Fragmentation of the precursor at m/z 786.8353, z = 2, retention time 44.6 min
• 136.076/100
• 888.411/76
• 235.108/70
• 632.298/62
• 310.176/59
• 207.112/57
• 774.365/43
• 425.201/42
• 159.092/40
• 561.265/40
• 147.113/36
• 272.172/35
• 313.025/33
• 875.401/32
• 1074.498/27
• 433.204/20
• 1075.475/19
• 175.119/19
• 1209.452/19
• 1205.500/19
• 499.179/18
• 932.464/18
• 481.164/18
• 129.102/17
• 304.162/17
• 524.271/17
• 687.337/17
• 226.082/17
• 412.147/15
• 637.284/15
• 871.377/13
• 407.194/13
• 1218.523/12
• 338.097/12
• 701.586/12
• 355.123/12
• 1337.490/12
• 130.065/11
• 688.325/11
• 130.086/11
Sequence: (-17.03)-QNEGSWNSYVDYK
Confidence in the match: 0.99
Next best: n/a
PTMs: cyclisation to pyroglutamate on the N-terminus | Molecular formula: C70H93N17O25 | Calculated mass: 1571.6529 Da | Backbone bonds with an ion: 11 of 12 | Taxon: Homo sapiens
Explained peaks: y1-H2O at 129.102; y1-NH3 at 130.086; Imm-Y at 136.076; y1 at 147.113; Imm-W at 159.092; b2 at 226.082; y2 at 310.176; b3-NH3 at 338.097; b3 at 355.123; y3-H2O at 407.194; b4 at 412.147; y3 at 425.201; b5-H2O at 481.164; b5 at 499.179; y4 at 524.271; y5 at 687.337; y6 at 774.365; y7-NH3 at 871.377; y7 at 888.411; y8 at 1074.498

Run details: Derived from Homo sapiens. The experiment used HCD for fragmentation.